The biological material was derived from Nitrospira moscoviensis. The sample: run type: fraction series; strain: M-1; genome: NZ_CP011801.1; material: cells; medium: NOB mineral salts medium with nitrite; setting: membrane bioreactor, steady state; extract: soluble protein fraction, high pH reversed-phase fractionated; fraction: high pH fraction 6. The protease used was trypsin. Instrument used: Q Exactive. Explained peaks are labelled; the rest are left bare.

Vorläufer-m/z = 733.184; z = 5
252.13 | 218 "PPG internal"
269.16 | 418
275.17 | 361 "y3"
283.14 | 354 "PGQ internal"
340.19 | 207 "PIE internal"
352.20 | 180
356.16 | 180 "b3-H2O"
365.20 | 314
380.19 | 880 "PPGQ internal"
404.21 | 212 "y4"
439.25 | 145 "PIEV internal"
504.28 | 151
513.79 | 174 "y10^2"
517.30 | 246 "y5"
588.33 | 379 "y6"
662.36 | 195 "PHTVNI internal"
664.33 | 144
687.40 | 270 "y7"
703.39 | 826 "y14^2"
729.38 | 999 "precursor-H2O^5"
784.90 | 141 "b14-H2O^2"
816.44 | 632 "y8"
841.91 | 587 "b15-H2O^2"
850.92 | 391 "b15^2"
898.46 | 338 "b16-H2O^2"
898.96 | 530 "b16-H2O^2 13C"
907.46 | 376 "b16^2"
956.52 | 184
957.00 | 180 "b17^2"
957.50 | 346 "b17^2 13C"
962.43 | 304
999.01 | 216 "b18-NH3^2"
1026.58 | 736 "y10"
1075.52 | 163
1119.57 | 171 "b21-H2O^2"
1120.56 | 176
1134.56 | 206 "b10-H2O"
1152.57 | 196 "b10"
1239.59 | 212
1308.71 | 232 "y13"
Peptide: ELMVQVHDTVPHTVNIVTAGNPPGQPIEVALEAGK as its M+1 isotope - high
Modified residues: none
Calculated monoisotopic mass: 3659.8981 Da